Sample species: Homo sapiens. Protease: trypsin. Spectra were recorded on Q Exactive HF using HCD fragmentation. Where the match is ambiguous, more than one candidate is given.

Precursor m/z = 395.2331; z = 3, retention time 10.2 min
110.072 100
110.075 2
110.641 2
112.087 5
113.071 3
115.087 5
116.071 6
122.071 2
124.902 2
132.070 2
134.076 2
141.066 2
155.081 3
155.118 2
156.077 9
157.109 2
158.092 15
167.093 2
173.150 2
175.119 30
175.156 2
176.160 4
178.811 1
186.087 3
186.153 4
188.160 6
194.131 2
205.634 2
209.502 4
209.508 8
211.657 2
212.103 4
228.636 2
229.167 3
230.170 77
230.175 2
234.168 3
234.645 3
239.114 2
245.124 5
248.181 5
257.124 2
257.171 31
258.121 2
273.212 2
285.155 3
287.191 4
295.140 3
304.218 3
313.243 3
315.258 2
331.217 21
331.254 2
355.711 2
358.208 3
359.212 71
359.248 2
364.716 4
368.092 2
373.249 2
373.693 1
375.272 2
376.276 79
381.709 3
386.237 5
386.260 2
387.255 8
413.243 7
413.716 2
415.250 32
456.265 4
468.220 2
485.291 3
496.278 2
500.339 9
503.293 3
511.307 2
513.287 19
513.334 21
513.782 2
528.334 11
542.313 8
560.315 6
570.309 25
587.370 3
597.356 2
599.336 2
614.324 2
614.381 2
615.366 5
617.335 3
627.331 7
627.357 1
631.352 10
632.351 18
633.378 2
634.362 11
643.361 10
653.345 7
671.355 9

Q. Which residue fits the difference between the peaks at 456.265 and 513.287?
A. The observed gap, 57.022, agrees with the residue mass of glycine (G), 57.021.

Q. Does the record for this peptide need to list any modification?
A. Yes, namely a TMT 6/10/11-plex tag on the N-terminus and a TMT 6/10/11-plex tag on K7.

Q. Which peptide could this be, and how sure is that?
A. [+229.1629]-EPGGTHK[+229.1629] 0.99

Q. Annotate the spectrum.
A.
m/z 110.072: imm H
m/z 155.081: int PG
m/z 212.103: int PGG
m/z 230.170: intact tag
m/z 239.114: int TH
m/z 257.171: y2++
m/z 331.217: a1+
m/z 355.711: y5-H2O++
m/z 359.212: b1+
m/z 359.248: y1-NH3+
m/z 364.716: y5++
m/z 376.276: y1+
m/z 413.243: y6++
m/z 456.265: b2+
m/z 485.291: a3+
m/z 513.287: b3+
m/z 513.334: y2+
m/z 542.313: a4+
m/z 570.309: b4+
m/z 597.356: y3-NH3+
m/z 614.381: y3+
m/z 643.361: a5+
m/z 653.345: b5-H2O+
m/z 671.355: b5+

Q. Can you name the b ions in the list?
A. b1, b2, b3, b4 and b5.

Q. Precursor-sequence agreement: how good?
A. The error is +1.0 ppm, given a calculated m/z of 395.2327.